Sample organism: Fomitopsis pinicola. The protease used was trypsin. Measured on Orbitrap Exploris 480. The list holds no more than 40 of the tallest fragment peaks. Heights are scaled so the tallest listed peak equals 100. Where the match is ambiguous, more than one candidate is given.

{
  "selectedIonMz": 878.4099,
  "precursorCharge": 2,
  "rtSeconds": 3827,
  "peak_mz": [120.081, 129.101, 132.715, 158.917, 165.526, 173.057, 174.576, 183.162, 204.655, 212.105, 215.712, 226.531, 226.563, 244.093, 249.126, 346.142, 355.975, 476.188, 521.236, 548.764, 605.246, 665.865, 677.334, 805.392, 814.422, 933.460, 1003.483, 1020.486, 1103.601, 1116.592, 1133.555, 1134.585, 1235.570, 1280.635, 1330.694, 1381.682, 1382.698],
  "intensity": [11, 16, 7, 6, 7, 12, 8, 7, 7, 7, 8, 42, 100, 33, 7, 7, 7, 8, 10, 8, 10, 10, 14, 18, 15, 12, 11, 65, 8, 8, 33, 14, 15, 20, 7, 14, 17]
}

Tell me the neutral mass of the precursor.
Subtract 1.00728 from the m/z and multiply the result by 2: 1754.805 Da.

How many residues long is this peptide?
Number of residues: 16.

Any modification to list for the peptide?
No.

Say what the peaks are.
[(120.081, "Imm-F"), (173.057, "b2"), (244.093, "b3"), (476.188, "b5"), (521.236, "y4"), (605.246, "b6-18"), (677.334, "y5"), (805.392, "y7"), (933.460, "y8"), (1020.486, "y9"), (1133.555, "y10"), (1235.570, "b12"), (1280.635, "y11"), (1381.682, "y12")]

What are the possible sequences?
DGAMTFISQGARPNYQ
Estimated confidence: confident

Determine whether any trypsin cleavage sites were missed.
Zero missed sites.